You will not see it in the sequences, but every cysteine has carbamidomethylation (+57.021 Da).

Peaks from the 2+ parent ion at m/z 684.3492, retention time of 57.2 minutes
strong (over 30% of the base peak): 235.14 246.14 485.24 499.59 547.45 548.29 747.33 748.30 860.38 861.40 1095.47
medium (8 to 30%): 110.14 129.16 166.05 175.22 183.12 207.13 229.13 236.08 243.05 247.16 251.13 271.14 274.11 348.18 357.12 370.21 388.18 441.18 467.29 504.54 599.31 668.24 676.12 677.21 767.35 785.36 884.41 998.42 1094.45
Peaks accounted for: y1 +R = 175.22; y5 = 547.45; y7 +AE = 747.33; y8 +L = 860.38; y9++ +H = 499.59; y10 +P = 1094.45; y10++ = 548.29; b2 +CL = 274.11; y2-NH3 = 271.14; a2 = 246.14; imm H = 110.14
Interpretation: CLPHLAEAGMLR [99%]
Molecular formula: C58H98N18O16S2; Monoisotopic mass: 1366.6850 Da; Intensity explained: 38%; Backbone bonds with an ion: 6 of 11; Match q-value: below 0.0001; Observed mass: 1366.684 Da; Order not fixed by the main ion series: C1-L2, A6-E7, A8-L11

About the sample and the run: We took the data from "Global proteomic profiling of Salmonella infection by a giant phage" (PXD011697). The material is from Salmonella phage SPN3US. The sample: material: cells; medium: M9CA medium with glucose. The digestion used trypsin. The measurements were made on Orbitrap Fusion Lumos. Fragments were measured at unit resolution, so match them within 0.5 m/z.